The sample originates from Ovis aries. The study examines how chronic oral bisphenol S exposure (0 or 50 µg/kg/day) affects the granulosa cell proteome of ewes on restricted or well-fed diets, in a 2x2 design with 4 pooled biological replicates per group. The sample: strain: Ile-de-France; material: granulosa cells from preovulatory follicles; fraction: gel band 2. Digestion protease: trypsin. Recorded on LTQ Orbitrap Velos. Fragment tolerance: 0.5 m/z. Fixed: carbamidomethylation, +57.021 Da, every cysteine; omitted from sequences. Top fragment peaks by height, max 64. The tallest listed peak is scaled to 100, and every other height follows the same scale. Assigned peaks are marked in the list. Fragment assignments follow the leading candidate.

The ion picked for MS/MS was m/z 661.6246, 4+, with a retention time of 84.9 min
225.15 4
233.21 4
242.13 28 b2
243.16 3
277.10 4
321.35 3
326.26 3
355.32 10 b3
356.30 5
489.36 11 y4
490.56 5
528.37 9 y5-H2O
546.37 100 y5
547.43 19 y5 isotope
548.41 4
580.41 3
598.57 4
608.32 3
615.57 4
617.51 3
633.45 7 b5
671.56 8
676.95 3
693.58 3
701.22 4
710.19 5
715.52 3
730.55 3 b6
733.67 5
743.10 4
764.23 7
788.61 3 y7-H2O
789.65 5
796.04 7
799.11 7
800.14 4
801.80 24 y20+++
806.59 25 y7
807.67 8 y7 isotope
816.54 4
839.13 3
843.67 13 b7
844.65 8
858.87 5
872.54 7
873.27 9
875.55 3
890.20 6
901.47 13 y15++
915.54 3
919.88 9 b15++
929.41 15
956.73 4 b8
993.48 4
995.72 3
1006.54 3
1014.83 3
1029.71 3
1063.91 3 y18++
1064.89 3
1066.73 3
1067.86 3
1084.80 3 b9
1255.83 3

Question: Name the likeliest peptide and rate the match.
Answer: IQLYDPILQIHKDFLFLGTNVR (confidence 0.99)

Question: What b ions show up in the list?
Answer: b2, b3, b5, b6, b7, b8, b9 and b15.

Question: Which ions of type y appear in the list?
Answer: y4, y5, y7, y15, y18 and y20.